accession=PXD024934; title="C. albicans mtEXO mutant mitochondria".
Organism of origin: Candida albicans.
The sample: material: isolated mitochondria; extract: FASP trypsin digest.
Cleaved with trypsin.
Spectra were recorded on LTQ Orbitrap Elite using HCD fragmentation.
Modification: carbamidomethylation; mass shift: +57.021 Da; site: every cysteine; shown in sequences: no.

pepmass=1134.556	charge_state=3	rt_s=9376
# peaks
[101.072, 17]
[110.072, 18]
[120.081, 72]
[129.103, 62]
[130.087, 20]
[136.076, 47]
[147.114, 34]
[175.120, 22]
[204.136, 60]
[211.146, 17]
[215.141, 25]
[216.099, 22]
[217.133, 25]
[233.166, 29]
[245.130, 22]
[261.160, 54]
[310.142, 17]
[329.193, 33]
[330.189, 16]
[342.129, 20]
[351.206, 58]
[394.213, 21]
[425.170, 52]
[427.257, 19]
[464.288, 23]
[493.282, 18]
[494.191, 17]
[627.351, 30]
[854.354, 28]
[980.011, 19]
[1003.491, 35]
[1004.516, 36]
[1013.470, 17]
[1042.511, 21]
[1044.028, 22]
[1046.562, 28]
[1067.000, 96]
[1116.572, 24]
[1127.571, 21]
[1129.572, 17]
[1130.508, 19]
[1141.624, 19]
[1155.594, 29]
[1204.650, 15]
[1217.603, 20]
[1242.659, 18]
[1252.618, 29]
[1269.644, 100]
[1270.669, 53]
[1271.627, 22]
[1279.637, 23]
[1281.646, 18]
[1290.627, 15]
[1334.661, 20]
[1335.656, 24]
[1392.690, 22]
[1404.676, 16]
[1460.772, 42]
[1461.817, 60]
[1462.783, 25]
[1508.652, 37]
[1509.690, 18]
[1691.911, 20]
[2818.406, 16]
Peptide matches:
  KVTEELNNNLNPPDDSLNDYLNFDYLFGK | 0.90
Modified residues: none | Molecular formula: C152H225N37O52 | Theoretical neutral mass: 3400.6099 Da | Share of listed intensity explained: 44% | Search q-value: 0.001 | From protein: Meiotic sister chromatid recombination protein 1 (CAALFM_CR09140CA, A0A1D8PTW2) | Location: 67-95 | Species: Candida albicans | Precursor neutral mass: 3400.646 Da | Order not fixed by the main ion series: K1-N9, P12-D19, N22-D24
Assignments: 120.081 imm. F, 129.103 y1-H2O, 130.087 y1-NH3, 136.076 imm. Y, 147.114 y1, 204.136 y2, 211.146 b2-NH3, 310.142 internal PPD, 351.206 y3, 425.170 internal PPDD, 464.288 y4, 627.351 y5, 1003.491 y8, 1042.511 b9, 1067.000 y18++, 1116.572 y9, 1155.594 b10, 1252.618 b11-NH3, 1269.644 b11, 1279.637 y10